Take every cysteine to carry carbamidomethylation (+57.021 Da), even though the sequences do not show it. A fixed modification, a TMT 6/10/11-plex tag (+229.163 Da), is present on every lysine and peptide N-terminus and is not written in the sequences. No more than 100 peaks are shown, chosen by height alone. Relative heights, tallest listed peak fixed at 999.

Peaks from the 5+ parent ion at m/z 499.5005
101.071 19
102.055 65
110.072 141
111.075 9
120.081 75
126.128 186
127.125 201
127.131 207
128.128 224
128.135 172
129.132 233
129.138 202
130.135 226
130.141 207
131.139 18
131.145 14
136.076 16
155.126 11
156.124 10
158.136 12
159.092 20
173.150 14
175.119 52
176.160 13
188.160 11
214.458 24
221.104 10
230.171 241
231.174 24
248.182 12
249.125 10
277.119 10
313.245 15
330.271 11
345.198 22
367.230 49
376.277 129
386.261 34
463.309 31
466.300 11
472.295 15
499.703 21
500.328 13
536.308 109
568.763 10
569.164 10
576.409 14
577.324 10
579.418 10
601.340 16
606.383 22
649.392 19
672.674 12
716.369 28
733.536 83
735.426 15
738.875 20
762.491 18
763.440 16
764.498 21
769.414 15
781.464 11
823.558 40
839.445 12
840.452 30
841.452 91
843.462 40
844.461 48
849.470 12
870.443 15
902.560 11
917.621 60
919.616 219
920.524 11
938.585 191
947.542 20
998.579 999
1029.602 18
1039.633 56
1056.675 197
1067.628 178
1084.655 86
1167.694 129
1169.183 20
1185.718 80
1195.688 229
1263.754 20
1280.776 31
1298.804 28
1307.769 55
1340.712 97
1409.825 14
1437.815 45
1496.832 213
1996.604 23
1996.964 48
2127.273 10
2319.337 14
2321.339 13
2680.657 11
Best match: HVKDEQIEHWKK
Match confidence: 99%
Mods: only the fixed ones | Chemical formula: C103[13C]16H189N25[15N]4O28 | Theoretical neutral mass: 2492.4675 Da | Precursor mass error: -0.6 ppm | Bond coverage: 11 of 11 | Measured neutral mass: 2492.466 Da | Residues whose order the peaks leave open: none
Interpreted peaks:
101.071 Imm-Q
102.055 Imm-E
110.072 Imm-H
111.075 Imm-H iso1
126.128 tag reporter
127.125 tag reporter
127.131 tag reporter
128.128 tag reporter
128.135 tag reporter
129.132 tag reporter
129.138 tag reporter
130.135 tag reporter
130.141 tag reporter
131.139 tag reporter
131.145 tag reporter
159.092 Imm-W
230.171 whole tag
231.174 whole tag iso1
367.230 b1
376.277 y1
466.300 b2
733.536 y2
823.558 b3
919.616 y3
938.585 b4
1039.633 a5
1056.675 y4
1067.628 b5
1167.694 a6
1185.718 y5
1195.688 b6
1298.804 y6
1409.825 y7-17
1437.815 b8
2127.273 y11

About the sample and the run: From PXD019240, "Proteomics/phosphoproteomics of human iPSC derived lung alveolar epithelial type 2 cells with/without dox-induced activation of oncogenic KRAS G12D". Sample: Homo sapiens. Sample conditions: strain: iPSC line with NKX2-1 GFP and SFTPC tdTomato reporters; material: iPSC-derived alveolar epithelial type 2 cells; genotype: doxycycline-inducible KRAS G12D in AAVS1; extract: whole proteome; tmt mix: doxycycline vs vehicle. The peptides result from digestion with trypsin. The instrument used was Q Exactive HF-X. The software merged each recognised isotope cluster into one peak at charge 1.